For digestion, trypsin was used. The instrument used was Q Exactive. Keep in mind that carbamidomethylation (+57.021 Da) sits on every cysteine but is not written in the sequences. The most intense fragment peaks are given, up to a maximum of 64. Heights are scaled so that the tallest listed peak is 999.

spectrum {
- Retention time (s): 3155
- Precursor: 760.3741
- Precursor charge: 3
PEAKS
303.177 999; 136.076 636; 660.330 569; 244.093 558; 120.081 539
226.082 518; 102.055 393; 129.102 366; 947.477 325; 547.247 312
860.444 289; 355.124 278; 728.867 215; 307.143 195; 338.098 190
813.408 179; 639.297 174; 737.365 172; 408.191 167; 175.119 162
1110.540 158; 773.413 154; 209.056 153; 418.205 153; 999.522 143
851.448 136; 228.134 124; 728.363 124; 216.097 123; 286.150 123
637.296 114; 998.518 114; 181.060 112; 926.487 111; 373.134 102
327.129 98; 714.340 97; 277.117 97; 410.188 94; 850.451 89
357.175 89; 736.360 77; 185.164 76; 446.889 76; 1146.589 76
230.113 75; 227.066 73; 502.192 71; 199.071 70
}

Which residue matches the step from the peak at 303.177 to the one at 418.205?
The two peaks differ by 115.028; this matches aspartate (D), residue mass 115.027.

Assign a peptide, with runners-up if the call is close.
1) VKENENVINEYSSILEDQR | 0.99

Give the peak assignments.
y1 at 175.119, y2 at 303.177, y3 at 418.205, y4 at 547.247, y5 at 660.330, y6 at 773.413, y7 at 860.444, y8 at 947.477, y9 at 1110.540, b6 at 714.340, b7 at 813.408, b8 at 926.487, y2-NH3 at 286.150, internal EN-CO at 216.097, internal EN-H2O at 226.082, internal IN at 228.134, internal EN at 244.093, internal ENE-H2O at 355.124, internal INE at 357.175, internal ENE at 373.134, Imm-E at 102.055, Imm-Y at 136.076

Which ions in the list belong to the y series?
y1, y2, y3, y4, y5, y6, y7, y8 and y9.

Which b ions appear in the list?
b6, b7 and b8.